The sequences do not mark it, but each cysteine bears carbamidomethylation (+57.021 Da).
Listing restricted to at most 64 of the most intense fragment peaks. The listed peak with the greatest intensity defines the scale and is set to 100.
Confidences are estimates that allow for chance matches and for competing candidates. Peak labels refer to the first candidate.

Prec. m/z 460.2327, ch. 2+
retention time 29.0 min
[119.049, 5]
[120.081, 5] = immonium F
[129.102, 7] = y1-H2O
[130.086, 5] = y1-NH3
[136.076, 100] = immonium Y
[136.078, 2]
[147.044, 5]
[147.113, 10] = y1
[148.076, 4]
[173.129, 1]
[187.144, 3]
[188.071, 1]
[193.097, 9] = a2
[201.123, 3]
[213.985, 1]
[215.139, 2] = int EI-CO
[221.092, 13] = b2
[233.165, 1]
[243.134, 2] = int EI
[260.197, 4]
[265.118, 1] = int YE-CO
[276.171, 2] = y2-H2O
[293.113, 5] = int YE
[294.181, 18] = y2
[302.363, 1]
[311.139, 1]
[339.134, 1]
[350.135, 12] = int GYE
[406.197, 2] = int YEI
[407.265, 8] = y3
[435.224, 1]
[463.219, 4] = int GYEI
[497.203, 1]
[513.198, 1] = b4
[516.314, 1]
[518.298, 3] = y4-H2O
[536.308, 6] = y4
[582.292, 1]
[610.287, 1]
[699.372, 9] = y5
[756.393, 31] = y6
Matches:
1. YGYEIFK [secure]
PTMs: none
Chemical formula: C46H62N8O12
Theoretical neutral mass: 918.4487 Da
Error: +2.3 ppm
Bonds covered: 6 of 6
Order taken from the database: none

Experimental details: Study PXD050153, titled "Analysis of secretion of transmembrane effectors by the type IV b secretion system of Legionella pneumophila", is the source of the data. organism=Legionella pneumophila. Digestion enzyme: trypsin. Note that the data were acquired on Q Exactive with HCD fragmentation.